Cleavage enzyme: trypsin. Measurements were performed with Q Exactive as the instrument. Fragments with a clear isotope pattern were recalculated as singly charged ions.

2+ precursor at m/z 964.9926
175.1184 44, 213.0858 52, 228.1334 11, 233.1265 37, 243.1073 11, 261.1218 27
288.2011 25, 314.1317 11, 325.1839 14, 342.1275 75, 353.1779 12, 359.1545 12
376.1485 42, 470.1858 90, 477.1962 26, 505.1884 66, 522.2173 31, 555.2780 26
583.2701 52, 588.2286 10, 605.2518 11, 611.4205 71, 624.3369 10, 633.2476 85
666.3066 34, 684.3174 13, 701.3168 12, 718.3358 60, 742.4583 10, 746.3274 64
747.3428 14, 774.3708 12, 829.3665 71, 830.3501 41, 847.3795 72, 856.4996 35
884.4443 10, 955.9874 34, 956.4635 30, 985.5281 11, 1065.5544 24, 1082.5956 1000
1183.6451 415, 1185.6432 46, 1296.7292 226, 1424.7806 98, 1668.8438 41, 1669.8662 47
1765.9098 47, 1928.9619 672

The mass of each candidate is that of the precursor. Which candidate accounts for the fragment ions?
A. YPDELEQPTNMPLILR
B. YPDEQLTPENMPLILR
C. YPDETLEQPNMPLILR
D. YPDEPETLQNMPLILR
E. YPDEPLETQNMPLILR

Pick B, YPDEQLTPENMPLILR. Number of matched b and y ions: 11 for A, 17 for B, 11 for C, 11 for D and 11 for E.

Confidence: 99%
Peak labels: 1082.5956 = y9+, 1928.9619 = p+, 1183.6451 = y10+, 1296.7292 = y11+, 1424.7806 = y12+, 470.1858 = PDEQ internal, 633.2476 = b5+, 342.1275 = PDE internal, 847.3795 = b7+, 829.3665 = b7-H2O+, 611.4205 = y5+, 505.1884 = b4+, 746.3274 = b6+, 718.3358 = a6+, 213.0858 = PD internal, 583.2701 = PDEQL internal, 1765.9098 = y15+, 175.1184 = y1+, 376.1485 = b3+, 830.3501 = b7-NH3+, 1668.8438 = y14+, 233.1265 = a2+, 856.4996 = y7+, 955.9874 = p-H2O++, 956.4635 = p-NH3++, 261.1218 = b2+, 477.1962 = a4+, 288.2011 = y2+, 684.3174 = PDEQLT internal, 243.1073 = b2-H2O+, 605.2518 = a5+, 742.4583 = y6+